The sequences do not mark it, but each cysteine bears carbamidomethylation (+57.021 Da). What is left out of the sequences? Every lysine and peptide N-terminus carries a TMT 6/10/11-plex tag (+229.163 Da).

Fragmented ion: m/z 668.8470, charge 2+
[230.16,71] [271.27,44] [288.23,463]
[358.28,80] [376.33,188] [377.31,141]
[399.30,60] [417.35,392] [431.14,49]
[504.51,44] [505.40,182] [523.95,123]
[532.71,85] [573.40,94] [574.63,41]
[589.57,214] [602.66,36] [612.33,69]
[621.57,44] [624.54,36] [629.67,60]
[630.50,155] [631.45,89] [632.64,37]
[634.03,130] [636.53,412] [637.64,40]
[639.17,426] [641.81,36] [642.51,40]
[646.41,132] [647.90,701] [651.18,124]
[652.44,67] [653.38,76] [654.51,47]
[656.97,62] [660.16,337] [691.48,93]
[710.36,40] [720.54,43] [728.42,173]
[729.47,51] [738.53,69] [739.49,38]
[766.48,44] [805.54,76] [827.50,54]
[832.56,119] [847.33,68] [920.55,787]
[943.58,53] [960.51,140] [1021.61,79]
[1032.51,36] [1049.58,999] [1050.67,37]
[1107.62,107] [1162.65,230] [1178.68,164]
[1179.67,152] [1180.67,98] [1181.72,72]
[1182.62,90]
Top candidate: FQWNDEIR - 99%
PTMs: only the fixed ones; Calculated mass: 1335.6774 Da; Precursor mass error: +1.5 ppm; Backbone bonds with an ion: 7 of 7; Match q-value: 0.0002; Organism: Homo sapiens; Precursor neutral mass: 1335.679 Da
Matched peaks: 271.27 y2-NH3+, 288.23 y2+, 377.31 b1+, 399.30 y3-H2O+, 417.35 y3+, 505.40 b2+, 646.41 y5+, 660.16 prec-H2O++, 691.48 b3+, 805.54 b4+, 832.56 y6+, 920.55 b5+, 943.58 y7-NH3+, 960.51 y7+, 1021.61 a6+, 1032.51 b6-NH3+, 1049.58 b6+, 1050.67 b6+ 13C, 1162.65 b7+

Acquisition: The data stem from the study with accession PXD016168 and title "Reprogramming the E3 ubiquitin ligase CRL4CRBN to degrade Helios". The material is from Homo sapiens. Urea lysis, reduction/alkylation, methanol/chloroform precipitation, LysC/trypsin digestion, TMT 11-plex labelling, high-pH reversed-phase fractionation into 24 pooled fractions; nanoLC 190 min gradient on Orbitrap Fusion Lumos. Sample details: run type: fraction series; strain: Jurkat; material: cells; health: T-cell acute lymphoblastic leukemia cell line; time: 4 hours; tmt channels: vehicle (DMSO) x3, ALV1 1 µM, ALV2 1 µM; fraction: 20. Enzymatic digestion was performed using trypsin. Mass spectrometer Orbitrap Fusion Lumos, fragmentation CID. Low-resolution MS/MS; allow 0.5 m/z on fragment masses.